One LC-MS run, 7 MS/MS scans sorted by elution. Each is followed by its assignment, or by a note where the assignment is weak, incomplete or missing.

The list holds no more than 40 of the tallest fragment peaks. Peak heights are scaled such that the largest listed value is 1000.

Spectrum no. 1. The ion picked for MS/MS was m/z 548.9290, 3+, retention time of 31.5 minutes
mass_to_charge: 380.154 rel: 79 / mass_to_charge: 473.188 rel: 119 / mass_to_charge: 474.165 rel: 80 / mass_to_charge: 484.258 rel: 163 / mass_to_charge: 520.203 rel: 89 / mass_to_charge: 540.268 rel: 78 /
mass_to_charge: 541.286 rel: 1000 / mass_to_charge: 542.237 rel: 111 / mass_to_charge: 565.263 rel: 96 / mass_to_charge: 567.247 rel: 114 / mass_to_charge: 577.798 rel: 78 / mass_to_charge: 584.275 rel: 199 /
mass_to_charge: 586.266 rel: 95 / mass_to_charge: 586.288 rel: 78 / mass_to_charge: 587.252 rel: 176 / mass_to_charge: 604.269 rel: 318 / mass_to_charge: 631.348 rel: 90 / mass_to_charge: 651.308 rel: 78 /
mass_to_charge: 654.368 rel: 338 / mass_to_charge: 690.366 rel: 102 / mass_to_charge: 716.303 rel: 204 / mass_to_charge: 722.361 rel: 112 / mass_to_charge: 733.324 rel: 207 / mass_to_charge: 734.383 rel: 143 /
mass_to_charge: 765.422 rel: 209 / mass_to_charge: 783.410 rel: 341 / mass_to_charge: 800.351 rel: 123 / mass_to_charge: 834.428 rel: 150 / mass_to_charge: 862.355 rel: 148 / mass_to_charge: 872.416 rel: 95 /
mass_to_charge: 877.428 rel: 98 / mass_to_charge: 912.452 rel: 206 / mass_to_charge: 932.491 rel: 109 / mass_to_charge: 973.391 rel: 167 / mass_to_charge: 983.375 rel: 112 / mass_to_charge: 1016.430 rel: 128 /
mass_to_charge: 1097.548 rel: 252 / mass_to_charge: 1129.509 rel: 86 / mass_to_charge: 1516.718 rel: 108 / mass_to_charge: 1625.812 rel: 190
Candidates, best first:
#1 QM(+15.99)SQLEEELGTAHR [very high]
Modifications: oxidation on M2 | Monoisotopic mass: 1643.7573 Da | Bond coverage: 8 of 13 | Protein: Liprin-alpha-3 (PPFIA3, O75145) | Observed mass: 1643.765 Da | Order taken from the database: M2-Q4, T11-R14
Annotation:
473.188 → b4-H2O+
474.165 → b4-NH3+
484.258 → y4+
541.286 → y5+
577.798 → y10++
586.266 → b5-H2O+
587.252 → b5-NH3+
604.269 → b5+
654.368 → y6+
716.303 → b6-NH3+
733.324 → b6+
783.410 → y7+
862.355 → b7+
912.452 → y8+
973.391 → b8-H2O+
1516.718 → y13+

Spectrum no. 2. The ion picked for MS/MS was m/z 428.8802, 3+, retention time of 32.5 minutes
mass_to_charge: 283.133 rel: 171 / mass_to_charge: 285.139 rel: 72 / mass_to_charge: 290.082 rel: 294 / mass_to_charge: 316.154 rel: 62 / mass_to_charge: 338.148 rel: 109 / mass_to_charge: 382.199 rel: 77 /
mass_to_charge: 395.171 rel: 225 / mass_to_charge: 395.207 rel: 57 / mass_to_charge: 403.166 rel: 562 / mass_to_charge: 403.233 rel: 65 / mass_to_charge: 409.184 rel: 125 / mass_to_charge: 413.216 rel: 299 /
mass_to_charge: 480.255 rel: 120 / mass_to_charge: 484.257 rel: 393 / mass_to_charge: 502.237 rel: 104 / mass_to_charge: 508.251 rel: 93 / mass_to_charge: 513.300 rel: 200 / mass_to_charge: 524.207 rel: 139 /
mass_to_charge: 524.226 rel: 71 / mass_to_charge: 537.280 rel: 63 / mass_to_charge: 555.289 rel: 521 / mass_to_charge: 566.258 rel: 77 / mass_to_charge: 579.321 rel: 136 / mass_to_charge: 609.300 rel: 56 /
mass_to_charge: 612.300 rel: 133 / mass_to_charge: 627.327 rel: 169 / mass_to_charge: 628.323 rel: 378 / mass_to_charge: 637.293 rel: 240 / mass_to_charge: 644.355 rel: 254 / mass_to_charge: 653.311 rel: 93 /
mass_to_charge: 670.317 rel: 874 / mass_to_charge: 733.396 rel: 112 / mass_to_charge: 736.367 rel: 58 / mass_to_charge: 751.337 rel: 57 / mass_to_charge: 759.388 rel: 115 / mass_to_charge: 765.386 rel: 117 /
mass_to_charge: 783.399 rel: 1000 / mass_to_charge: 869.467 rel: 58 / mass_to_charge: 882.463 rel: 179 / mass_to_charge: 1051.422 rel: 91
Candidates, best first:
#1 C(+71.04)DLVLDAAHEK [very high]
Modifications: propionamide on C1 | Monoisotopic mass: 1283.6180 Da | Bond coverage: 7 of 10 | Protein: Ataxin-2 (ATXN2, Q99700) | Observed mass: 1283.619 Da | Order taken from the database: C1-D2, H9-K11
Annotation:
290.082 → b2+
338.148 → int. AHE
395.171 → int. DAAH
395.207 → y3-H2O+
403.166 → b3+
409.184 → int. AAHE
413.216 → y3+
484.257 → y4+
502.237 → b4+
537.280 → y5-H2O+
555.289 → y5+
670.317 → y6+
765.386 → y7-H2O+
783.399 → y7+
882.463 → y8+

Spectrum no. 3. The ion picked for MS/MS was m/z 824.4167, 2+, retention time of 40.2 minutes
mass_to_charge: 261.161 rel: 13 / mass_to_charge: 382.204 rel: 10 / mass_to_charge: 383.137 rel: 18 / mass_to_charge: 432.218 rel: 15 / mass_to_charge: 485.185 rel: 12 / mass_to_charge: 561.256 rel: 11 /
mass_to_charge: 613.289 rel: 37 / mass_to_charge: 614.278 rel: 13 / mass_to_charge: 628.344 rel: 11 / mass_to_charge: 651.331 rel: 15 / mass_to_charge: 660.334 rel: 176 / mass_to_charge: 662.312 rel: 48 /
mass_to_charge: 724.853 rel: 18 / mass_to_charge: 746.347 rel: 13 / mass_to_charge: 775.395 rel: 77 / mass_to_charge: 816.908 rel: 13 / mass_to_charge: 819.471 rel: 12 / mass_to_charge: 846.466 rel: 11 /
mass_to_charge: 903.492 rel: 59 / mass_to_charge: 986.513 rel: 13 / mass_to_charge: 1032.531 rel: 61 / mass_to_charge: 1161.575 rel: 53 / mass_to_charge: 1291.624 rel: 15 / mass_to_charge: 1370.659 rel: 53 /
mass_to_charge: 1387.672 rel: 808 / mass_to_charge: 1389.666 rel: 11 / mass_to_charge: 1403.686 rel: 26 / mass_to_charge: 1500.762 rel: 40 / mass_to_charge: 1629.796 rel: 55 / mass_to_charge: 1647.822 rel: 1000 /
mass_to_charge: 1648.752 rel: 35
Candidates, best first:
#1 FLPEEEKLTEQER [very high]
Modifications: none | Monoisotopic mass: 1646.8152 Da | Bond coverage: 8 of 12 | Protein: KIF-binding protein (KIFBP, Q96EK5) | Observed mass: 1646.819 Da | Order taken from the database: P3-E4, T9-E10, Q11-R13
Annotation:
261.161 → b2+
432.218 → y3+
485.185 → int. PEEE
662.312 → y5+
775.395 → y6+
903.492 → y7+
986.513 → b8+
1032.531 → y8+
1161.575 → y9+
1370.659 → y11-NH3+
1387.672 → y11+
1500.762 → y12+
1647.822 → prec+

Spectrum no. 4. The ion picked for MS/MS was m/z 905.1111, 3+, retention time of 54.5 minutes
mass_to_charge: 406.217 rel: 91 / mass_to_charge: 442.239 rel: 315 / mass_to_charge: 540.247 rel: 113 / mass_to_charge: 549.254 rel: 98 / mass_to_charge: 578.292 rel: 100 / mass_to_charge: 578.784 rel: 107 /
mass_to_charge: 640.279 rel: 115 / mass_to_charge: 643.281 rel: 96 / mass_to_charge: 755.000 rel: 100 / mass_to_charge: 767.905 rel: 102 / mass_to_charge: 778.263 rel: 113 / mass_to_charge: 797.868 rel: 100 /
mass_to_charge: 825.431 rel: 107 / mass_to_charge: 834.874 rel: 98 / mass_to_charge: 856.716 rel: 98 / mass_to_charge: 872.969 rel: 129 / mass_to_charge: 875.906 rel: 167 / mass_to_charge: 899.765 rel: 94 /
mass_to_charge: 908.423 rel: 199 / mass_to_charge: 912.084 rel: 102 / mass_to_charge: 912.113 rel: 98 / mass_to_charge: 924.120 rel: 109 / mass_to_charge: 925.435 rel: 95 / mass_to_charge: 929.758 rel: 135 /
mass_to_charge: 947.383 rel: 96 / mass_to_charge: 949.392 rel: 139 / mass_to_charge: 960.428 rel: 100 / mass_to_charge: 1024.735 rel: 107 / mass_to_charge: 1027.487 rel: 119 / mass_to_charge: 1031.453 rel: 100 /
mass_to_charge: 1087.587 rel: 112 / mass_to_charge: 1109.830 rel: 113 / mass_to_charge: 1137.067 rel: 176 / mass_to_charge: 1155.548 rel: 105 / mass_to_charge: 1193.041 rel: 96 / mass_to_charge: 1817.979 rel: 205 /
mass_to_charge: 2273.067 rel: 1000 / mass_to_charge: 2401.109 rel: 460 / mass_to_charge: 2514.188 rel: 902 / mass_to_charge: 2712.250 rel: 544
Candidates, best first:
#1 AQLEPLQQHLQDSQQEISSM(+15.99)QMK [moderate]
#2 AQLEPLQQHLQDSQQEISSMQM(+15.99)K [very low]
Too few site-determining ions to place the modification firmly.
Protein: Epidermal growth factor receptor substrate 15 (EPS15, P42566) | Observed mass: 2712.311 Da
Annotation under the best match:
406.217 → y3+
540.247 → y9-H2O++
549.254 → y9++
640.279 → y5+
834.874 → y14++
1031.453 → y17++
2401.109 → y20+
2514.188 → y21+

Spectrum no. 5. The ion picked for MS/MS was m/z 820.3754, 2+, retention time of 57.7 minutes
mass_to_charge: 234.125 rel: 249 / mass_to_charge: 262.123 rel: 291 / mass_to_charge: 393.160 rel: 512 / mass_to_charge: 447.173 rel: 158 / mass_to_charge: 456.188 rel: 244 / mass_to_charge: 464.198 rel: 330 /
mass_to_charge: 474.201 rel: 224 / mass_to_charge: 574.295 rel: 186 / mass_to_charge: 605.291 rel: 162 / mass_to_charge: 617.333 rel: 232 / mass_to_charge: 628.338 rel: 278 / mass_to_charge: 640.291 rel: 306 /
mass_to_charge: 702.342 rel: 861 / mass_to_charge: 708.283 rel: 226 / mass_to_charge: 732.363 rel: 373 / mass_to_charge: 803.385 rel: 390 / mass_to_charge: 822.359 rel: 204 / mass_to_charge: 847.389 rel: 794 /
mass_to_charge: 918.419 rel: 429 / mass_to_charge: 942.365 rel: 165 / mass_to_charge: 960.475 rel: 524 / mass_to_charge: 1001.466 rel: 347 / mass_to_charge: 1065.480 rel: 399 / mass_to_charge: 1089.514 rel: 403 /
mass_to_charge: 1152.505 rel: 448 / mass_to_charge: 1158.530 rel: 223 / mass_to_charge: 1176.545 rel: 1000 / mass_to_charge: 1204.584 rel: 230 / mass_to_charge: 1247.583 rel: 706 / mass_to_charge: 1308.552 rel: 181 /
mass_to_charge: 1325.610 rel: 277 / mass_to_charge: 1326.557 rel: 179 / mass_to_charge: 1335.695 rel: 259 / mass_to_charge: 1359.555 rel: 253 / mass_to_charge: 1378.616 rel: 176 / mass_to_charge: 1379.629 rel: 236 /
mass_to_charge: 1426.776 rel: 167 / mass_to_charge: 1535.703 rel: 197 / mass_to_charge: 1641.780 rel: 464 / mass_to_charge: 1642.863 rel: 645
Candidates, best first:
#1 NFMASELDDNAGLSR [very high]
Modifications: none | Monoisotopic mass: 1638.7308 Da | Bond coverage: 9 of 14 | Protein: Adhesion G protein-coupled receptor B3 (ADGRB3, O60242) | Observed mass: 1638.736 Da | Order taken from the database: N1-F2, N10-L13, S14-R15
Annotation:
234.125 → a2+
262.123 → b2+
393.160 → b3+
447.173 → b4-NH3+
464.198 → b4+
617.333 → y6+
732.363 → y7+
847.389 → y8+
960.475 → y9+
1089.514 → y10+
1158.530 → y11-H2O+
1176.545 → y11+
1247.583 → y12+
1378.616 → b13+
1379.629 → b13+ iso1

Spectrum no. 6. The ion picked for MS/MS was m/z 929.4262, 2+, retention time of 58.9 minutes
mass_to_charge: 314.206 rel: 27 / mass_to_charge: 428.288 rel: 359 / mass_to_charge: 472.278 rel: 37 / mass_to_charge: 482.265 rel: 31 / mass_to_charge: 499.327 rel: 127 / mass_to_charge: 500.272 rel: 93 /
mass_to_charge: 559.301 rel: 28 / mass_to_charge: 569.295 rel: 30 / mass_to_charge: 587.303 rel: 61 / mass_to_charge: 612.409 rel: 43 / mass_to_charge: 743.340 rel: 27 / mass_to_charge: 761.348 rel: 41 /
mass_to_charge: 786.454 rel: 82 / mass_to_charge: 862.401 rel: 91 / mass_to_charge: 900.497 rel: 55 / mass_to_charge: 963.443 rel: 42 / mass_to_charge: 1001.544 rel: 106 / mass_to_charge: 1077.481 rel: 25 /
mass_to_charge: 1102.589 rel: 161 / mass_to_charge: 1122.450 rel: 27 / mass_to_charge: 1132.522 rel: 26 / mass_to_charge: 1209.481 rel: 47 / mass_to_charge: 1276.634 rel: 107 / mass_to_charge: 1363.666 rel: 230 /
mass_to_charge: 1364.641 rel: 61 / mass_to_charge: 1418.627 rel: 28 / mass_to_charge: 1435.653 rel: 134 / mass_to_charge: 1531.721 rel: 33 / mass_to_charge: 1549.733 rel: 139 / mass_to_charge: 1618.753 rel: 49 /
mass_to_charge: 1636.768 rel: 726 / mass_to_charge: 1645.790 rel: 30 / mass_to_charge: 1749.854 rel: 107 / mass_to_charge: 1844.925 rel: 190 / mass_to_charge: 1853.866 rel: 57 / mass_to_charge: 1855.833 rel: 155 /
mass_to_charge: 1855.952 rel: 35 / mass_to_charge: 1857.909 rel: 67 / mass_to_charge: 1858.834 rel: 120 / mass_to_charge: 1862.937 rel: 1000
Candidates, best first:
#1 LSLEDSGMYQC(+71.04)VAENK [low]
Observed mass: 1856.838 Da
Annotation:
314.206 → b3+
862.401 → y7+

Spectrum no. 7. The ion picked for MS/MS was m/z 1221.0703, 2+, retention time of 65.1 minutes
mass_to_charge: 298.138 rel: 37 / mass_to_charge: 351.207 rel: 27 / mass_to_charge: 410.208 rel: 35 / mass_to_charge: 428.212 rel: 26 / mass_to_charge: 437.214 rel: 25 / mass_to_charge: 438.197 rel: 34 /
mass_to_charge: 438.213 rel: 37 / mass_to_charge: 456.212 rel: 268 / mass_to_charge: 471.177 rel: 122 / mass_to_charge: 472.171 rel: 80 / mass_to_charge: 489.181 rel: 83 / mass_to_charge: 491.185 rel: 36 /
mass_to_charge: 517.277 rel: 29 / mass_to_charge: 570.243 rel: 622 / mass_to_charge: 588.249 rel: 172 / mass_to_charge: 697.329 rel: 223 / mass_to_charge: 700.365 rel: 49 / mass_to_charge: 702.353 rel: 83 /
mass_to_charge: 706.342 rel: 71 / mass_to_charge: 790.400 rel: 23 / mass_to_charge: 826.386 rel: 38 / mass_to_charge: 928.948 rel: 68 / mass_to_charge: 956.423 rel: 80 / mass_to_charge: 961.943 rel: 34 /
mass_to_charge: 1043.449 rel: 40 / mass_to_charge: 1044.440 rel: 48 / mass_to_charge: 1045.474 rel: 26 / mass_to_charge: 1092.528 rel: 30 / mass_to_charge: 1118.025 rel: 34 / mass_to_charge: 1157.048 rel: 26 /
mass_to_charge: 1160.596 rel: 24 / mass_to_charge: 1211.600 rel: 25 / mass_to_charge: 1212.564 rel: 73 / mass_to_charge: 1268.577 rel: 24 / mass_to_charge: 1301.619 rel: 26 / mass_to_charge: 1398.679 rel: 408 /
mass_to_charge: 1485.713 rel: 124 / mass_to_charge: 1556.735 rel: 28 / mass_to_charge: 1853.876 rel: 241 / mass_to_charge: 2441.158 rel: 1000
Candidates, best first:
#1 (+42.01)-SEETVPEAASPPPPQGQPYFDR [high]
Modifications: acetylation on the N-terminus | Monoisotopic mass: 2440.1183 Da | Bond coverage: 8 of 21 | Protein: Beta-adducin (ADD2, P35612) | Observed mass: 2440.126 Da | Order taken from the database: S1-T4, P6-A8, P12-Q17, P18-Y19, F20-R22
Annotation:
298.138 → int. PEA
437.214 → y3+
471.177 → b4-H2O+
489.181 → b4+
517.277 → int. PPPPQ
570.243 → b5-H2O+
588.249 → b5+
697.329 → y5+
956.423 → b9+
1043.449 → b10+
1212.564 → prec-NH3++
1301.619 → y11+
1398.679 → y12+
1485.713 → y13+
1556.735 → y14+
1853.876 → y17+

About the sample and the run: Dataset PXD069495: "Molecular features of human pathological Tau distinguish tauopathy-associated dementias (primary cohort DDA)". Species: Homo sapiens. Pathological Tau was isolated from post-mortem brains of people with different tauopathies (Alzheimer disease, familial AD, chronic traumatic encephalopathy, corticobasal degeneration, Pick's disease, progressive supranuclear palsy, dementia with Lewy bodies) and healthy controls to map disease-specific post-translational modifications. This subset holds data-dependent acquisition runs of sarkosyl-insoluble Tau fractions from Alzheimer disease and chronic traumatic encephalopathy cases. Sample conditions: material: cerebral cortex; clinical group: chronic traumatic encephalopathy; extract: sarkosyl-insoluble fraction. The enzyme used for digestion was trypsin. Run on timsTOF Pro.